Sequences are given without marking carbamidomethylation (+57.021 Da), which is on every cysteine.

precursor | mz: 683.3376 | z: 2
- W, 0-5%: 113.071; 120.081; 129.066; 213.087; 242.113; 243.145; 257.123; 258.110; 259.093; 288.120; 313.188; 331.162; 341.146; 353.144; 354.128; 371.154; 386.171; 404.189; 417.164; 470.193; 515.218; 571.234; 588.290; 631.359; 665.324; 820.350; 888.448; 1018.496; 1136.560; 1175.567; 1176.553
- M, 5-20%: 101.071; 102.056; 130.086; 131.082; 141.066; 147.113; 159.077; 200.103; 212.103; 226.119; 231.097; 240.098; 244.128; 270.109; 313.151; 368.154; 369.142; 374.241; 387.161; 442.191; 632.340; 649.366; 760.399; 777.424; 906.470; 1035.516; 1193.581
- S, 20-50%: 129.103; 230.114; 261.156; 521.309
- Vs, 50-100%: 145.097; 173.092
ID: TAGTEEQQFLNK (99%)
Elemental formula: C58H92N16O22
Theoretical neutral mass: 1364.6572 Da
Intensity explained: 86%
Cleavages seen: 10 of 11
Protein's organism: Caenorhabditis elegans
Precursor neutral mass: 1364.661 Da
Identified fragments:
101.071: imm. Q
102.056: imm. E
120.081: imm. F
129.066: internal-AG
129.103: y1-H2O
130.086: y1-NH3
131.082: internal-GT-CO
141.066: internal-GT-H2O
145.097: a2
147.113: y1
159.077: internal-GT
173.092: b2
212.103: b3-H2O
213.087: internal-TE-H2O
230.114: b3
231.097: internal-TE
240.098: internal-EQ-H2O
243.145: y2-H2O
244.128: y2-NH3
257.123: internal-QQ
258.110: internal-EQ
259.093: internal-EE
261.156: y2
270.109: internal-GTE-H2O
288.120: internal-GTE
313.151: b4-H2O
331.162: b4
374.241: y3
386.171: internal-EQQ
417.164: internal-GTEE
442.191: b5-H2O
521.309: y4
571.234: b6-H2O
588.290: y10-H2O++
632.340: y5-NH3
649.366: y5
760.399: y6-NH3
777.424: y6
906.470: y7
1035.516: y8
1136.560: y9
1175.567: y10-H2O
1176.553: y10-NH3
1193.581: y10

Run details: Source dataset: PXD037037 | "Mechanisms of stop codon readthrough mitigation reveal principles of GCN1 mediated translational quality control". Organisms in this study: Caenorhabditis elegans and Homo sapiens. Peptides were produced with trypsin as the protease. Which instrument and fragmentation? Q Exactive HF and HCD.